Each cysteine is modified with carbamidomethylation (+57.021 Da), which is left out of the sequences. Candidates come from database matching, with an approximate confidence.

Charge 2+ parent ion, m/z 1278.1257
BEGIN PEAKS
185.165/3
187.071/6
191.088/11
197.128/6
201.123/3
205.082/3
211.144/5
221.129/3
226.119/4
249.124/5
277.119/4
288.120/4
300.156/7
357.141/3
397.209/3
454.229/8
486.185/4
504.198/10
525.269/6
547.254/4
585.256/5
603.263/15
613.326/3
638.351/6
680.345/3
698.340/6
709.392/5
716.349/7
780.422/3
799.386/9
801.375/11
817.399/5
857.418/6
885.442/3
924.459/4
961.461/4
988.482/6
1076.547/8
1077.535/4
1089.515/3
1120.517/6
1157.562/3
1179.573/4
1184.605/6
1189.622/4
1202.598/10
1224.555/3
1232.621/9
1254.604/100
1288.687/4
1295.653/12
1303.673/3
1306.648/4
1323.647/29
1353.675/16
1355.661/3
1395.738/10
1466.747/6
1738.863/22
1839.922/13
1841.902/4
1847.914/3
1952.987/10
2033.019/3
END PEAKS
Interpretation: DATSEVLTGSQLVPGLADALAATFEG with a sodium ion in place of a proton (+21.982 Da) (unlocalised)
Reliability: good, 90%
Could also be: -
Source protein: Uncharacterized protein (SRIMR7_13490, A0ABY3Z0U0) | Taxon: Streptomyces rimosus | Neutral mass: 2554.237 Da
Peak labels: {"y2": 205.082, "y12": 1157.562, "y13": 1254.604, "y14": 1353.675, "y15": 1466.747, "y18": 1738.863, "y19": 1839.922, "y20": 1952.987, "b2": 187.071, "b3": 288.120, "b5": 504.198, "b6": 603.263, "b7": 716.349, "b8": 817.399, "b10": 961.461, "b11": 1089.515, "b12": 1202.598, "b19": 1847.914, "b4-H2O": 357.141, "b5-H2O": 486.185, "b6-H2O": 585.256, "b7-H2O": 698.340, "b8-H2O": 799.386, "b12-H2O": 1184.605, "internal-VP": 197.128, "internal-TF-CO": 221.129, "internal-TF": 249.124, "internal-FE": 277.119, "internal-PGLAD(+21.98)A": 547.254}

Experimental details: The sample was taken from Streptomyces rimosus subsp. rimosus. Conditions of this sample: material: cells. Digest: trypsin. Analysis was carried out on Q Exactive HF. Charge deconvolution was applied to those fragments whose charge was readable.